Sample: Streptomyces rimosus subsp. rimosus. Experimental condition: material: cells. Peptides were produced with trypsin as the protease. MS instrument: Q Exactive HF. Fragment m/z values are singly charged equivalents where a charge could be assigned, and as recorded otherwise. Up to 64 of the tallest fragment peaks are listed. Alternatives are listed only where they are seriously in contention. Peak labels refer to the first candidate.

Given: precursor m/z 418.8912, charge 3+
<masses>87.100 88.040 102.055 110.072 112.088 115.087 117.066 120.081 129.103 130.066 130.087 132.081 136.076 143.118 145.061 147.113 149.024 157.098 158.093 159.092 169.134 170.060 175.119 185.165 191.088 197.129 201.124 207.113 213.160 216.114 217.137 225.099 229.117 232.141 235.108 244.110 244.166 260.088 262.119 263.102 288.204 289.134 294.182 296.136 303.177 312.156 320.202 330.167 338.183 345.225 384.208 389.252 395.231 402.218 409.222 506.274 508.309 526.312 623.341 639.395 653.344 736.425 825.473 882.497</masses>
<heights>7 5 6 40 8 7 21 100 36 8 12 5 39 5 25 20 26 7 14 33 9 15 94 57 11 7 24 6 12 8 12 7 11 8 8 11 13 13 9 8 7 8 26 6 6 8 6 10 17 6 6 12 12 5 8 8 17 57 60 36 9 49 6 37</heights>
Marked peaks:
- 88.04: imm D
- 110.07: imm H
- 112.09: imm R-NH3
- 117.07: a2
- 145.06: b2
- 158.09: y1-NH3
- 159.09: imm W
- 175.12: y1
- 260.09: b3
- 288.20: y2
- 320.20: y5²⁺
- 389.25: y3
- 526.31: y4
- 639.40: y5
- 825.47: y6
- 882.50: y7
What it could be:
1. SGDLGWIHTLR, 99%
Mods: none | Chemical formula: C56H87N17O16 | Error: +0.1 ppm | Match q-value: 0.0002 | Species: Streptomyces rimosus | Precursor neutral mass: 1253.652 Da